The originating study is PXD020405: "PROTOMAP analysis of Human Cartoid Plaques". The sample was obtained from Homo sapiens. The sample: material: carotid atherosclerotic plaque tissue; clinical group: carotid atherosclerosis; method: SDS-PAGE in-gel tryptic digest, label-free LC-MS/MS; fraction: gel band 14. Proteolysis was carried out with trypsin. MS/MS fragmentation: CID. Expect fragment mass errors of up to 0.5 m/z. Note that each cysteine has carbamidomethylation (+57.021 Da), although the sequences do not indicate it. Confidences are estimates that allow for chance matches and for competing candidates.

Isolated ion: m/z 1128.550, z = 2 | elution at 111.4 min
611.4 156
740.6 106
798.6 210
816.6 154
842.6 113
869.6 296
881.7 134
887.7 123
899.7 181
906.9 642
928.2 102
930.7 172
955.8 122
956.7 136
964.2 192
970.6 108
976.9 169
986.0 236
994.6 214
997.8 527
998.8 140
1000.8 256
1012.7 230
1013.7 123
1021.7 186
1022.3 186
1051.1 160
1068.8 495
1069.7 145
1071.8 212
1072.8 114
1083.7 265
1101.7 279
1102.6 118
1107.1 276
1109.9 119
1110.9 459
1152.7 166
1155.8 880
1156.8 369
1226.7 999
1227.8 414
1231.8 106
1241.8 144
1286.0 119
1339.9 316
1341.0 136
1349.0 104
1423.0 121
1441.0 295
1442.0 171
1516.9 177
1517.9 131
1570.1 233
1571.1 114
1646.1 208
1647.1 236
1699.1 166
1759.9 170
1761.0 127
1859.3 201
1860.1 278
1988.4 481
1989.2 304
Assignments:
mz,ion
611.4,y5
740.6,y6
869.6,y7
997.8,y8
1068.8,y9
1155.8,y10
1226.7,y11
1339.9,y12
1441.0,y13
1570.1,y14
1699.1,y15
906.9,y16(2+)
964.2,y17(2+)
1021.7,y18(2+)
816.6,b7
1101.7,b10
1516.9,b14
1646.1,b15
1759.9,b16
1423.0,y13-18
798.6,b7-18
1012.7,b9-18
1083.7,b10-18
1241.8,b12-18
1231.8,a12
998.8,y8 13C
1013.7,b9-18 13C
1069.7,y9 13C
1102.6,b10 13C
1156.8,y10 13C
1227.8,y11 13C
1341.0,y12 13C
1442.0,y13 13C
1517.9,b14 13C
1571.1,y14 13C
1647.1,b15 13C
1761.0,b16 13C
Call: TIDDLEETLASAKEENVEIH
Estimated probability: 0.99
Runners-up: none
PTMs: none
Formula: C95H154N24O39
Calculated monoisotopic mass: 2255.0805 Da
Cleavages seen: 15 of 19
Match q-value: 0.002
Measured neutral mass: 2255.085 Da
Termini: one end was not made by the enzyme